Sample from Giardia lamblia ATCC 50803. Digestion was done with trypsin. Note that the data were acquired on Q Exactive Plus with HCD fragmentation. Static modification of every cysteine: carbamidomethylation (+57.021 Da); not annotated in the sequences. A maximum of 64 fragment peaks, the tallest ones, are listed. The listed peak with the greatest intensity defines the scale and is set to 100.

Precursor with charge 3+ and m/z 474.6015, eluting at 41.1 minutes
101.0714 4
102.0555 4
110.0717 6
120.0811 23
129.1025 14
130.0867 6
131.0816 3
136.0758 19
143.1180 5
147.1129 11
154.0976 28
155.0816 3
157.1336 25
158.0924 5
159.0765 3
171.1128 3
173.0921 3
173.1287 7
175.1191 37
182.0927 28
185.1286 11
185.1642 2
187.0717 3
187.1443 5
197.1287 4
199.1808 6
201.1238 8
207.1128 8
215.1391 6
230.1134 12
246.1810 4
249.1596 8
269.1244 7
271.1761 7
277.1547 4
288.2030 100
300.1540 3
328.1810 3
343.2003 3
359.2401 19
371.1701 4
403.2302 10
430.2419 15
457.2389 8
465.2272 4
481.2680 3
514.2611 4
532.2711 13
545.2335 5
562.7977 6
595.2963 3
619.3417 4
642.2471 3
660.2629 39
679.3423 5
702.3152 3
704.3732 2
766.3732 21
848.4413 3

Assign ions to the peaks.
110.0717 (immonium H); 129.1025 (y1-H2O+); 130.0867 (y1-NH3+); 136.0758 (immonium Y); 147.1129 (y1+); 157.1336 (a2+); 173.1287 (y3++); 185.1286 (b2+); 246.1810 (y2+); 481.2680 (y8++); 562.7977 (y9++); 619.3417 (y10++); 848.4413 (y7+)

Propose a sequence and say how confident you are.
ALLYLNHDHVVK
Assignment confidence: 99%
Runners-up: none close

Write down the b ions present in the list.
b2.

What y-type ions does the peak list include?
y1, y2, y3, y7, y8, y9 and y10.

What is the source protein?
Kinase, NEK (GL50803_0011390, A8BH18, Giardia intestinalis), residues 60 to 71.

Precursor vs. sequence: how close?
theoretical_mz=474.6015; error=0.0 ppm.